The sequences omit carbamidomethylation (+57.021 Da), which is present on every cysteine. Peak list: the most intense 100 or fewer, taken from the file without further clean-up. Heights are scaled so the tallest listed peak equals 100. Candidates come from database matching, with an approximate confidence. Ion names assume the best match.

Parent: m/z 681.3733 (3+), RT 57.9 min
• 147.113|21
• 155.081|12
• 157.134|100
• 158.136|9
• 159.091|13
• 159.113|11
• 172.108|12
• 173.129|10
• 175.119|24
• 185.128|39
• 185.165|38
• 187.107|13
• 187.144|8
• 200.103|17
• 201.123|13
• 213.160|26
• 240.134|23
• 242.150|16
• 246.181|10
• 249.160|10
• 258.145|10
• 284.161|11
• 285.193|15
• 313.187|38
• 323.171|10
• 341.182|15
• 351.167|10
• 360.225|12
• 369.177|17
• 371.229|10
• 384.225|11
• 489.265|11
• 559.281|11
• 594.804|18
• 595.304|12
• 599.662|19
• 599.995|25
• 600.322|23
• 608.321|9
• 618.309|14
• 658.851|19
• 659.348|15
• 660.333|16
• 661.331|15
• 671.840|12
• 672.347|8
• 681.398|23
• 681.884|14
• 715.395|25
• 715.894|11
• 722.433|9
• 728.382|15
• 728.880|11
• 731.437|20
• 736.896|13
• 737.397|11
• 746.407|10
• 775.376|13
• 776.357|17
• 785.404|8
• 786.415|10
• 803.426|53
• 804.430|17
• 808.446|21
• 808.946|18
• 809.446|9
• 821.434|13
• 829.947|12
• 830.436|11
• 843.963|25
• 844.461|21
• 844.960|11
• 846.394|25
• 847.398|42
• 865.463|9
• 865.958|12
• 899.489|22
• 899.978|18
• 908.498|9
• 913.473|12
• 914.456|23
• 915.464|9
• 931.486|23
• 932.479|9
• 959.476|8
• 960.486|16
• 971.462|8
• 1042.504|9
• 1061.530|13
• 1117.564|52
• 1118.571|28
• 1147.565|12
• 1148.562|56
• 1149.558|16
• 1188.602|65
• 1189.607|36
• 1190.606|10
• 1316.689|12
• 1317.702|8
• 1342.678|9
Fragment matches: -
First choice: no peptide assigned
Observed mass: 2041.098 Da

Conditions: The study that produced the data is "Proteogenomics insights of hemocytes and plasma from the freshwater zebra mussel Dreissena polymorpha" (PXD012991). The sample was sourced from Dreissena polymorpha. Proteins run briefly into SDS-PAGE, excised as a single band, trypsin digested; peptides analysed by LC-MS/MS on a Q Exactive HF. Proteolysis: trypsin.